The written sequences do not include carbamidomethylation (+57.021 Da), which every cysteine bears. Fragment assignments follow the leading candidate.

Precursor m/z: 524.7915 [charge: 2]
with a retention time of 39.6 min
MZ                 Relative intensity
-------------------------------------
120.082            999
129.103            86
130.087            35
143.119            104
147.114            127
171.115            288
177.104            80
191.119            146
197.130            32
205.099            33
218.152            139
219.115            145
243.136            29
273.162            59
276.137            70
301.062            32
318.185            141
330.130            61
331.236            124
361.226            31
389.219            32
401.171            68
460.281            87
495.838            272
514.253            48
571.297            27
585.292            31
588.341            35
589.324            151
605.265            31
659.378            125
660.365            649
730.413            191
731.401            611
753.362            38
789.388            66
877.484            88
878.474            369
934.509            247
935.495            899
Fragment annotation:
  147.11 y1
  218.15 y2
  331.24 y3
  460.28 y4
  589.32 y5
  660.37 y6
  731.40 y7
  878.47 y8
  935.50 y9
  171.12 b2
  318.19 b3
  389.22 b4
  129.10 y1-H2O
  130.09 y1-NH3
  571.30 b6-H2O
  143.12 a2
  361.23 a4
  177.10 int GF-CO
  191.12 int FA-CO
  205.10 int GF
  219.12 int FA
  243.14 int Q(deam)L
  276.14 int GFA
  330.13 int AEQ(deam)
  401.17 int AAEQ(deam)
  120.08 imm. F
Likeliest peptide: IGFAAEQ(deam)LAK
Probability correct: 0.99
Modified residues: deamidation on Q7 | Mass error: +8.0 ppm | Intensity explained: 81% | Observed mass: 1047.568 Da

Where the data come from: Source species: Homo sapiens. The peptides come from proteins digested with trypsin. Frag. method: HCD.